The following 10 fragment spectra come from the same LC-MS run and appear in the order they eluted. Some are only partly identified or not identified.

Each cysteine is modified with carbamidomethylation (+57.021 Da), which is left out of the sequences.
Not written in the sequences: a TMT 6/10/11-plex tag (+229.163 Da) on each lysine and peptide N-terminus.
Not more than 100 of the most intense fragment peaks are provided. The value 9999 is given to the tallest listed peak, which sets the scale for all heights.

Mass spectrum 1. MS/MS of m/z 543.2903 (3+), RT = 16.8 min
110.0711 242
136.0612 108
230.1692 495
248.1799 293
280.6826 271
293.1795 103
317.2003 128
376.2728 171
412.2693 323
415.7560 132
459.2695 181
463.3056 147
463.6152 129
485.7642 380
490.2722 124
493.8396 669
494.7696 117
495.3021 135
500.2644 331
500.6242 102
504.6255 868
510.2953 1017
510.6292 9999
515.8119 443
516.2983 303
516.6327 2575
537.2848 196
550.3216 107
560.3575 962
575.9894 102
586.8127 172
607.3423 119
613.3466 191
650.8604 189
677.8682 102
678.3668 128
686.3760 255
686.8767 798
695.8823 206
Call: SNS[Phospho]ISGGRPSK
Match probability: 0.99
Molecular formula: C59[13C]8H117N18[15N]2O24P; Precursor mass error: -0.3 ppm; Bond coverage: 7 of 10; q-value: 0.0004; Taxon: Danio rerio
Interpreted peaks:
y1 +K	376.2728
y2 +S	463.3056
y3 +P	560.3575
y3^2+	280.6826
y6^2+ +GGR	415.7560
y7^2+ +S	459.2695
y8^2+ +I	515.8119
b1 +S	317.2003
y9-H3PO4^2+	550.3216
y10-H3PO4^2+	607.3423
b3-H3PO4	500.2644
b4-H3PO4	613.3466
b8-H3PO4^2+	485.7642
prec-H3PO4^3+	510.6292
prec-H2O^3+	537.2848
tag ion	230.1692

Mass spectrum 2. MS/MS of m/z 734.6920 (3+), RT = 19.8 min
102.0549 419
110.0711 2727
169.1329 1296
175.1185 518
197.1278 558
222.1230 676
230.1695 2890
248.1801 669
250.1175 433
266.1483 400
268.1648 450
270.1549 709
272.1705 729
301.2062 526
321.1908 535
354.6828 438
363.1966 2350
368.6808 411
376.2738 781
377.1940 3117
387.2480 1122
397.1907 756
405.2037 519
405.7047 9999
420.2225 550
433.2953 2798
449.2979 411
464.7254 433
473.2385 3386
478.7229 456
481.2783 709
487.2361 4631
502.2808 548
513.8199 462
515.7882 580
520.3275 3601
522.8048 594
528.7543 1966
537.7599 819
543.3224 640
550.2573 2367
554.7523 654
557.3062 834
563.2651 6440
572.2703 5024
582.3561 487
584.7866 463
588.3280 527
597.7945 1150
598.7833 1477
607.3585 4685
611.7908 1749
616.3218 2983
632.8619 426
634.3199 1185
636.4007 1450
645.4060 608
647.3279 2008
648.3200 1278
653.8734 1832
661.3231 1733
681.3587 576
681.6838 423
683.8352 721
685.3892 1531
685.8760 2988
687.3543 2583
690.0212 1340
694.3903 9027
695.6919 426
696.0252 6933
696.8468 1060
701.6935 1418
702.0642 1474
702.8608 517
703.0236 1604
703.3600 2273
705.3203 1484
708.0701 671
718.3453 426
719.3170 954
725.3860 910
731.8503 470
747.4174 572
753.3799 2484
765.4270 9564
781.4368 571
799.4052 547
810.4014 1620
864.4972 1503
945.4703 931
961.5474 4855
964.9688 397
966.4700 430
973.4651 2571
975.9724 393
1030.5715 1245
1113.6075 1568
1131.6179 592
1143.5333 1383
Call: TGNNHGYTS[Phospho]PVASSSGK
Match probability: 0.98
Molecular formula: C84[13C]8H147N24[15N]2O34P; Precursor mass error: +1.0 ppm; Bond coverage: 14 of 16; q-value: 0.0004; Taxon: Danio rerio
Interpreted peaks:
y1 +K	376.2738
y2 +G	433.2953
y3 +S	520.3275
y4 +S	607.3585
y5 +S	694.3903
y6 +A	765.4270
y7 +V	864.4972
y8 +P	961.5474
y8^2+	481.2783
b3 +TGN	502.2808
b4 +N	616.3218
b5 +H	753.3799
b5^2+	377.1940
b6 +G	810.4014
b6^2+	405.7047
b7 +Y	973.4651
b7^2+	487.2361
b8^2+ +T	537.7599
b11^2+ +S[Phospho]PV	719.3170
y6-H2O	747.4174
y9-H3PO4	1030.5715
y9-H3PO4^2+	515.7882
y10-H3PO4	1131.6179
b5-NH3^2+	368.6808
b6-NH3^2+	397.1907
b7-NH3^2+	478.7229
b8-H2O^2+	528.7543
b9-H3PO4	1143.5333
b9-H3PO4^2+	572.2703
a4	588.3280
a5	725.3860
a7	945.4703
PV-CO internal	169.1329
PV internal	197.1278
PVA internal	268.1648
imm(H)	110.0711
tag ion	230.1695

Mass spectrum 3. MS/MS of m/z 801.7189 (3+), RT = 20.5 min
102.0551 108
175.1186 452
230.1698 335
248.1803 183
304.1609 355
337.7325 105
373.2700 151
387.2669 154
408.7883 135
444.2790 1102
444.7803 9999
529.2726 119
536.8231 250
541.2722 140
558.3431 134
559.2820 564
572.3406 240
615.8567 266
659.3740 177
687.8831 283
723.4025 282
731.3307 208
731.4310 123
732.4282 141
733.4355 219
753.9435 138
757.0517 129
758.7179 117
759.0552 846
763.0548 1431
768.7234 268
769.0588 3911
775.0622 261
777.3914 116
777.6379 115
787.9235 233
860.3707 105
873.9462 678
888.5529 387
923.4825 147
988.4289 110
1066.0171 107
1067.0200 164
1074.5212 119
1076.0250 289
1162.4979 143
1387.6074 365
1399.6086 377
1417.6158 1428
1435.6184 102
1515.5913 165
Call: SKVDPSASSGAEGDVSS[Phospho]ER
Match probability: 0.60
Also possible: SKVDPSASSGAEGDVS[Phospho]SER, probability 0.40
Taxon: Danio rerio
Interpreted peaks under the best match:
y1 +R	175.1186
y2 +E	304.1609
y15	1515.5913
b2^2+ +SK	337.7325
b3^2+ +V	387.2669
b4 +D	888.5529
b4^2+	444.7803
b6^2+ +PS	536.8231
b7^2+ +A	572.3406
b8^2+ +S	615.8567
b9^2+ +S	659.3740
b10^2+ +G	687.8831
b11^2+ +A	723.4025
b12^2+ +E	787.9235
b14^2+ +GD	873.9462
b15^2+ +V	923.4825
y5-H3PO4	559.2820
y7-H3PO4	731.3307
y8-H3PO4	860.3707
y10-H3PO4	988.4289
y12-H3PO4	1162.4979
y15-H3PO4	1417.6158
prec-H3PO4^3+	769.0588
imm(E)	102.0551
tag ion	230.1698

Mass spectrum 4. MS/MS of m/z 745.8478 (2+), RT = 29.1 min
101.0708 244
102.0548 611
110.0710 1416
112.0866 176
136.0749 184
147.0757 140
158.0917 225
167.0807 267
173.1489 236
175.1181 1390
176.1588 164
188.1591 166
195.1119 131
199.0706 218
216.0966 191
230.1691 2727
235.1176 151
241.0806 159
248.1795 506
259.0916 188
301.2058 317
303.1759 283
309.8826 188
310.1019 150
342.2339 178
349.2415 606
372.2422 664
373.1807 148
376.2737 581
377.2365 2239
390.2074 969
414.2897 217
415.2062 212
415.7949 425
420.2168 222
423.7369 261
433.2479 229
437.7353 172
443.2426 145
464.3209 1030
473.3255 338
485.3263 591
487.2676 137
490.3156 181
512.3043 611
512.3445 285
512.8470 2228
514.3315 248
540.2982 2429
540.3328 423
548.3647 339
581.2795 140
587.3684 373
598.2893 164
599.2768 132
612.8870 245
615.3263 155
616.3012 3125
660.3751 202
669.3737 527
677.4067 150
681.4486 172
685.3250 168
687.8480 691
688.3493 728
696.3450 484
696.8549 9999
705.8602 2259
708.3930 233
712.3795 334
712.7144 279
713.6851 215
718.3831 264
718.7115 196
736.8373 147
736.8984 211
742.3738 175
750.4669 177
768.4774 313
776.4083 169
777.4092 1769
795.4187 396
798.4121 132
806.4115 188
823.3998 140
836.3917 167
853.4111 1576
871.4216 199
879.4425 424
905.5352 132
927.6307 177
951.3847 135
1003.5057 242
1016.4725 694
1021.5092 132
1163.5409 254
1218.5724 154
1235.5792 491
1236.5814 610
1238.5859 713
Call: FYPAS[Phospho]PESQR
Match probability: 0.99
Molecular formula: C61[13C]4H97N15[15N]O22P; Precursor mass error: +0.3 ppm; Bond coverage: 7 of 9; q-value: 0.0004; Taxon: Danio rerio
Interpreted peaks:
y1 +R	175.1181
y2 +Q	303.1759
y3 +S	390.2074
y5 +PE	616.3012
y8 +PAS[Phospho]	951.3847
b1 +F	377.2365
b2 +Y	540.2982
b4 +PA	708.3930
y1-NH3	158.0917
y3-NH3	373.1807
y5-H2O	598.2893
y5-NH3	599.2768
y6-H3PO4	685.3250
y8-H3PO4	853.4111
y9-H3PO4	1016.4725
b5-H3PO4	777.4092
b7-H3PO4	1003.5057
a1	349.2415
a2	512.3043
prec-H3PO4^2+	696.8549
prec-H2O^2+	736.8373
SQ internal	216.0966
imm(Q)	101.0708
imm(E)	102.0548
imm(R-NH3)	112.0866
imm(Y)	136.0749
tag ion	230.1691

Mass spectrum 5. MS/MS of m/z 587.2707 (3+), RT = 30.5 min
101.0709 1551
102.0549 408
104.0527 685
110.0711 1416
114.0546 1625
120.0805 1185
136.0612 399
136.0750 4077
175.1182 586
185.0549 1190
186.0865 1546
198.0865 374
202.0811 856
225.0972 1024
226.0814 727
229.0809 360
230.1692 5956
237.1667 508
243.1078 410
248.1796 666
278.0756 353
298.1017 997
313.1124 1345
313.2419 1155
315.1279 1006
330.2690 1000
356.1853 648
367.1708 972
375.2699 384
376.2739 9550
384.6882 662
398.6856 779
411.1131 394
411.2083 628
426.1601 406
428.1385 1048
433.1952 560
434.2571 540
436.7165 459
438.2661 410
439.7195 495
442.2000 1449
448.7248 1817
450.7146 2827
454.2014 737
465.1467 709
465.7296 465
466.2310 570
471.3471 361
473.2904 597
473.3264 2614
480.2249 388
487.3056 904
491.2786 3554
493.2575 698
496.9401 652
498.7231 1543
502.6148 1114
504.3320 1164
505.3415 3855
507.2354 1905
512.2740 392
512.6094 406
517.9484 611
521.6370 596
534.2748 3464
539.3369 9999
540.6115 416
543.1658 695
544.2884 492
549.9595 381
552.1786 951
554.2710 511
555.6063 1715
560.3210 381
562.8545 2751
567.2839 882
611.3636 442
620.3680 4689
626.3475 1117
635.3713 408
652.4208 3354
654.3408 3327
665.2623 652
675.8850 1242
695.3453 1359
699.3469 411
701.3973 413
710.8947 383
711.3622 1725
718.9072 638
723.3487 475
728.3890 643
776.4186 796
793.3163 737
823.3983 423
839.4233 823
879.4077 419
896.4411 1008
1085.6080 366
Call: GFGYGQGAGALSHT[Phospho]Q
Match probability: 0.90
Also possible: GFGYGQGAGALS[Phospho]HTQ, probability 0.05
Molecular formula: C71[13C]4H112N20[15N]O26P; Precursor mass error: -1.5 ppm; Bond coverage: 10 of 14; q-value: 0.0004; Taxon: Danio rerio
Interpreted peaks under the best match:
y3 +HT[Phospho]Q	465.1467
y4 +S	552.1786
y5 +L	665.2623
y7 +GA	793.3163
b2 +GF	434.2571
b3 +G	491.2786
b4 +Y	654.3408
b5 +G	711.3622
b6 +Q	839.4233
b7 +G	896.4411
y3-H3PO4	367.1708
y4-H3PO4	454.2014
y5-H3PO4	567.2839
y7-H3PO4	695.3453
y9-H3PO4	823.3983
b7-NH3	879.4077
a4	626.3475
imm(Q)	101.0709
imm(H)	110.0711
imm(F)	120.0805
imm(Y)	136.0750
tag ion	230.1692

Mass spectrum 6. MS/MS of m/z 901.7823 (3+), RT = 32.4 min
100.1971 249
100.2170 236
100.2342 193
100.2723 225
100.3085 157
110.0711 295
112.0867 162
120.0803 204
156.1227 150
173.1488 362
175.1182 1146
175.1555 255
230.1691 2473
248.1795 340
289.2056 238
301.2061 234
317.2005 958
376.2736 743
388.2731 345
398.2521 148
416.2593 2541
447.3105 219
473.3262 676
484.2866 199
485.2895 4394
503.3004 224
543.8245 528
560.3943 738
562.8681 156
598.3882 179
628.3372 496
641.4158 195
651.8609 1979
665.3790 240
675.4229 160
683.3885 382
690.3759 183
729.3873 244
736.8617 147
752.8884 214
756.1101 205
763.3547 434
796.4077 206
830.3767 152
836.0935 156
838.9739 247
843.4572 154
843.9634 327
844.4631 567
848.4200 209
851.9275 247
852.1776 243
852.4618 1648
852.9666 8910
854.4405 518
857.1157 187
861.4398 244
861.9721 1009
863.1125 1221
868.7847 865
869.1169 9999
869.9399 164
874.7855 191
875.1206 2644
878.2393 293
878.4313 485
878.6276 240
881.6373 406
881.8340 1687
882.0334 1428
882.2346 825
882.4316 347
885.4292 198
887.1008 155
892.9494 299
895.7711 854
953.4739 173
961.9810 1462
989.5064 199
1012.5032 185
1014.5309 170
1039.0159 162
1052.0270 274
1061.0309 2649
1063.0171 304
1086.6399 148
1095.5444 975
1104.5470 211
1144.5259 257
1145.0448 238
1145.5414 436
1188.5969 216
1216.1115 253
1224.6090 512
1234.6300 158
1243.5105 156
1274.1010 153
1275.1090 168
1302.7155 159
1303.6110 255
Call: SVS[Phospho]PTPSFSSDSEKTPDQIR
Match probability: 0.95
Molecular formula: C107[13C]8H186N27[15N]2O43P; Precursor mass error: +1.7 ppm; Bond coverage: 13 of 19; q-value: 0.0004; Taxon: Danio rerio
Interpreted peaks:
y1 +R	175.1182
y3 +QI	416.2593
y5 +PD	628.3372
y6 +T	729.3873
y7 +K	1086.6399
y7^2+	543.8245
y9 +SE	1302.7155
y9^2+	651.8609
y11^2+ +SD	752.8884
y12^2+ +S	796.4077
y13^2+ +F	869.9399
y15^2+ +PS	961.9810
y16^2+ +T	1012.5032
y17^2+ +P	1061.0309
b1 +S	317.2005
b17^2+	1144.5259
y3-H2O	398.2521
y15-NH3^2+	953.4739
y17-H2O^2+	1052.0270
b3-H3PO4	485.2895
b5-H3PO4	683.3885
b5-H2O	763.3547
b8-H3PO4	1014.5309
b10-H3PO4	1188.5969
b15-H3PO4^2+	989.5064
b17-H3PO4^2+	1095.5444
b19-H3PO4^2+	1216.1115
a1	289.2056
a2	388.2731
prec-H3PO4^3+	869.1169
prec-H2O^3+	895.7711
imm(R-NH3)	112.0867
imm(F)	120.0803
tag ion	230.1691

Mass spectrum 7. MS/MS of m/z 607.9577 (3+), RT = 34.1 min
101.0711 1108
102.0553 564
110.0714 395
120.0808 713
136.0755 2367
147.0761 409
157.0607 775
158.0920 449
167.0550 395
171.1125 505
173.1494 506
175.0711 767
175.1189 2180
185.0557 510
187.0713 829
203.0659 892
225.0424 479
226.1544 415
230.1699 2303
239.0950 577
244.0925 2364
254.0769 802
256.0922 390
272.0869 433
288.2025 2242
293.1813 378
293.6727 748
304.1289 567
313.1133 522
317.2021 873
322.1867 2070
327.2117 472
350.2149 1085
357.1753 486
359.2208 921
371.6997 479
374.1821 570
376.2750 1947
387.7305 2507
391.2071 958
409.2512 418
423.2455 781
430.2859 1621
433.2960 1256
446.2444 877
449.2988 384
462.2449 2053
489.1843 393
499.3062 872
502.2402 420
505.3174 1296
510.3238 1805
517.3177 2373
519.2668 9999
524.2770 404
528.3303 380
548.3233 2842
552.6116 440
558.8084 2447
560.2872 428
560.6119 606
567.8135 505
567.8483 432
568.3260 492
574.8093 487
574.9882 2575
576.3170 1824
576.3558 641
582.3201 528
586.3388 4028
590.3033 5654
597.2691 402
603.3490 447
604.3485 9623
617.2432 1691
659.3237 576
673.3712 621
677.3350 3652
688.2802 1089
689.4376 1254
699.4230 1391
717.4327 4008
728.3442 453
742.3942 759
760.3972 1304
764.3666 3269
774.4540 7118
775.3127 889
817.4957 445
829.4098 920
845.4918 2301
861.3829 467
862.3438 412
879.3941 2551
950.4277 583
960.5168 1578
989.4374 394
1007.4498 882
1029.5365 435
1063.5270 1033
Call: SISSLGADSSAGAS[Phospho]FR
Match probability: 0.99
Molecular formula: C70[13C]4H122N20[15N]O30P; Precursor mass error: +0.2 ppm; Bond coverage: 14 of 15; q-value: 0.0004; Taxon: Danio rerio
Interpreted peaks:
y1 +R	175.1189
y2 +F	322.1867
y3 +S[Phospho]	489.1843
y5 +GA	617.2432
y6 +A	688.2802
y7 +S	775.3127
y8 +S	862.3438
b1 +S	317.2021
b2 +I	430.2859
b3 +S	517.3177
b4 +S	604.3485
b5 +L	717.4327
b6 +G	774.4540
b7 +A	845.4918
b8 +D	960.5168
y1-NH3	158.0920
y3-H3PO4	391.2071
y4-H3PO4	462.2449
y5-H3PO4	519.2668
y6-H3PO4	590.3033
y7-H3PO4	677.3350
y8-H3PO4	764.3666
y9-H3PO4	879.3941
y10-H3PO4	950.4277
y11-H3PO4	1007.4498
b3-H2O	499.3062
b4-H2O	586.3388
b5-H2O	699.4230
b9-H2O	1029.5365
a4	576.3558
a5	689.4376
a7	817.4957
SS-CO internal	147.0761
SS-H2O internal	157.0607
LG internal	171.1125
SS internal	175.0711
DS-H2O internal	185.0557
AD internal	187.0713
DS internal	203.0659
GAD internal	244.0925
LGAD internal	357.1753
imm(F)	120.0808
tag ion	230.1699

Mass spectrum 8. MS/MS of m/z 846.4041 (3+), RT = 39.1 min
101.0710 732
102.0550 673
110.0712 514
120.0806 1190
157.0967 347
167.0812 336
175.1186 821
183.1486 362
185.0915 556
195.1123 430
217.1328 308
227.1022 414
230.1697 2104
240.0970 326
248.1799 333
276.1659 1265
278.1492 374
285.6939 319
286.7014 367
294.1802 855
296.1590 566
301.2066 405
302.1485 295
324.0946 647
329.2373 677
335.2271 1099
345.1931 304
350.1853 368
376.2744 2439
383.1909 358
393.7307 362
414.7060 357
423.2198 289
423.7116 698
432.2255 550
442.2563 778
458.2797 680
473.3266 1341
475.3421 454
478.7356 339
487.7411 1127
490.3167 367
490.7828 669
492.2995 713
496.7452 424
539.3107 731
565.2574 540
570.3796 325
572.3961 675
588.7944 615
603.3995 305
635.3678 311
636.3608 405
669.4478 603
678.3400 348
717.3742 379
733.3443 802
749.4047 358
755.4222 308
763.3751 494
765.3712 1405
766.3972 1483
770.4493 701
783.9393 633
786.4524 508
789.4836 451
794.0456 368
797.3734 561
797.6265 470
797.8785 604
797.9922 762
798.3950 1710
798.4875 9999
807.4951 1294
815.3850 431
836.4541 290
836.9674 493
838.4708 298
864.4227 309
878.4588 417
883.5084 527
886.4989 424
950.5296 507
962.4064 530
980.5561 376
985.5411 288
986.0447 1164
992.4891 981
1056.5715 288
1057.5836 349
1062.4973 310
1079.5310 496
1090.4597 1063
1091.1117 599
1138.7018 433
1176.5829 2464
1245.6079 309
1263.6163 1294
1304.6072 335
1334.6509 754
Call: VYSS[Phospho]SEQLASPSNLSLSSSER
Match probability: 0.35
Also possible: VYSSS[Phospho]EQLASPSNLSLSSSER, probability 0.30; VYS[Phospho]SSEQLASPSNLSLSSSER, probability 0.30
Taxon: Danio rerio
Interpreted peaks under the best match:
y1 +R	175.1186
y5	565.2574
y6 +L	678.3400
y7 +S	765.3712
y7^2+	383.1909
y8 +L	878.4588
y9 +N	992.4891
y10 +S	1079.5310
y11 +P	1176.5829
y11^2+	588.7944
y12 +S	1263.6163
y13 +A	1334.6509
b1 +V	329.2373
b2 +Y	492.2995
b6	962.4064
b7 +Q	1090.4597
y10-NH3	1062.4973
y12-H2O	1245.6079
b6-H3PO4	864.4227
imm(Q)	101.0710
imm(E)	102.0550
tag ion	230.1697

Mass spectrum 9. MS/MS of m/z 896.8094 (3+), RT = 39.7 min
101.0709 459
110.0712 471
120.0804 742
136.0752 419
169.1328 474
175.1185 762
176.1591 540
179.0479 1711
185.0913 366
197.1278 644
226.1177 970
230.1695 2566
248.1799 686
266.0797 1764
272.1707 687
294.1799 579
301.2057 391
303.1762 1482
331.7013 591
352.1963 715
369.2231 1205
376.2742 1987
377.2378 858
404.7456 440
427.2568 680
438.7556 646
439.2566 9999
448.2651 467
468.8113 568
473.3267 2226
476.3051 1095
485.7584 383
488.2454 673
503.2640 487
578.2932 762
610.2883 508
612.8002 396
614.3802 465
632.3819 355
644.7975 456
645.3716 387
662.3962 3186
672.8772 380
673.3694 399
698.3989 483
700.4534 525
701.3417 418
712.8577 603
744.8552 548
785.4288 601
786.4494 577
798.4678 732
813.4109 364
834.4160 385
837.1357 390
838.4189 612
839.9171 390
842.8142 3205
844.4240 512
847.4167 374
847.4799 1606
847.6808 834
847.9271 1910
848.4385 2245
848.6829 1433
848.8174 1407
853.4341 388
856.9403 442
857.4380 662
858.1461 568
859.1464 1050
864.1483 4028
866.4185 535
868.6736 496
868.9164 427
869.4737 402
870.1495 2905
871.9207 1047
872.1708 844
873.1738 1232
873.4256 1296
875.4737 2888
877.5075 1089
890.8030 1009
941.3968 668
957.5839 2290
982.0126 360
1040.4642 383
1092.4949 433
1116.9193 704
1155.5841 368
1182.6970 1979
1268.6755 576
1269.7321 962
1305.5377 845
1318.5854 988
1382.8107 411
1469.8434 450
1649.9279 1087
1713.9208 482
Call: VERPPS[Phospho]PM[Oxidation]SISPQPVVPPVPPR
Match probability: 0.99
Molecular formula: C115[13C]4H196N30[15N]O35PS; Precursor mass error: -0.3 ppm; Bond coverage: 12 of 21; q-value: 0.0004; Taxon: Danio rerio
Interpreted peaks:
y1 +R	175.1185
y2 +P	272.1707
y3 +P	369.2231
y6 +PPV	662.3962
y6^2+	331.7013
y9 +PVV	957.5839
y11 +PQ	1182.6970
y12 +S	1269.7321
y13 +I	1382.8107
y14 +S	1469.8434
y16 +PM[Oxidation]	1713.9208
b3 +VER	614.3802
b5^2+ +PP	404.7456
b6^2+ +S[Phospho]	488.2454
b8^2+ +PM[Oxidation]	610.2883
b13^2+	866.4185
y3-NH3	352.1963
y6-NH3	645.3716
y16-CH4SO	1649.9279
b6-H3PO4	877.5075
b6-H3PO4^2+	439.2566
b9-H2O^2+	644.7975
b10-H2O^2+	701.3417
b11-H2O^2+	744.8552
prec-H3PO4^3+	864.1483
prec-CH4SO^3+	875.4737
prec-H2O^3+	890.8030
VPP internal	294.1799
imm(Q)	101.0709
tag ion	230.1695

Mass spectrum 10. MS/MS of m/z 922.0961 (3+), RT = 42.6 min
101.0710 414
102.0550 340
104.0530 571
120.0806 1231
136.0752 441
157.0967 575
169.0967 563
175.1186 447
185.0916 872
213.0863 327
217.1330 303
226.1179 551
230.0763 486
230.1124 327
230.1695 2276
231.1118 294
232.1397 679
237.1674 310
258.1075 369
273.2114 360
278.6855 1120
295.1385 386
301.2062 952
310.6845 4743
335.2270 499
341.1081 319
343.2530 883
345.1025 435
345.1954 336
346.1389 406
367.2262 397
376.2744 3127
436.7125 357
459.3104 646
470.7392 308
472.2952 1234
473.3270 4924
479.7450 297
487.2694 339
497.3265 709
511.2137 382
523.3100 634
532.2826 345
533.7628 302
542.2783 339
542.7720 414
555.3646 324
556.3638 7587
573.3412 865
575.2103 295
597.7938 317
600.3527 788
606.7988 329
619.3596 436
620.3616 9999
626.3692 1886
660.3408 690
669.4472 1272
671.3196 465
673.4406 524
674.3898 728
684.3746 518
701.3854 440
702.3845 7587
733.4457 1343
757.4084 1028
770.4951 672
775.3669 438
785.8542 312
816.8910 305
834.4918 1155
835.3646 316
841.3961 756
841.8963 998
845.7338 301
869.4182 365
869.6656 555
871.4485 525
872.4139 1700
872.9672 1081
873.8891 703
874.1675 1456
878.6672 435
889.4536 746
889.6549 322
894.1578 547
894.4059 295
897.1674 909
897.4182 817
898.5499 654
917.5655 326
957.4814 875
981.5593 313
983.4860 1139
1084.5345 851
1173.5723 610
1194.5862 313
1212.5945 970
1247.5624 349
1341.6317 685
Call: IETEPS[Phospho]DTQENDDFTLPM[Oxidation]K
Match probability: 0.85
Also possible: IETEPSDT[Phospho]QENDDFTLPM[Oxidation]K, probability 0.10
Molecular formula: C109[13C]8H185N24[15N]2O46PS; Precursor mass error: +2.2 ppm; Bond coverage: 10 of 18; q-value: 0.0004; Taxon: Danio rerio
Interpreted peaks under the best match:
y1 +K	376.2744
y2 +M[Oxidation]	523.3100
y3 +P	620.3616
y3^2+	310.6845
y4 +L	733.4457
y4^2+	367.2262
y5 +T	834.4918
y6 +F	981.5593
b1 +I	343.2530
b2 +E	472.2952
b3 +T	573.3412
b4 +E	702.3845
y2-CH4SO	459.3104
y3-CH4SO	556.3638
y3-CH4SO^2+	278.6855
y4-CH4SO	669.4472
y4-CH4SO^2+	335.2270
y5-CH4SO	770.4951
y6-CH4SO	917.5655
y8-NH3	1194.5862
y8-NH3^2+	597.7938
b4-H2O	684.3746
b7-H3PO4	983.4860
b8-H3PO4	1084.5345
b9-H3PO4	1212.5945
b10-H3PO4	1341.6317
a4	674.3898
ND internal	230.0763
TQ internal	230.1124
QE internal	258.1075
NDD internal	345.1025
imm(Q)	101.0710
imm(E)	102.0550
imm(M)	104.0530
imm(F)	120.0806
tag ion	230.1695

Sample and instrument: Sample from Danio rerio. Conditions of this sample: material: liver; extract: IMAC phosphopeptide enrichment; tmt mix: wild type and elovl6 knockout livers. The digest was prepared with trypsin. How were the spectra acquired? On Q Exactive Plus, using HCD.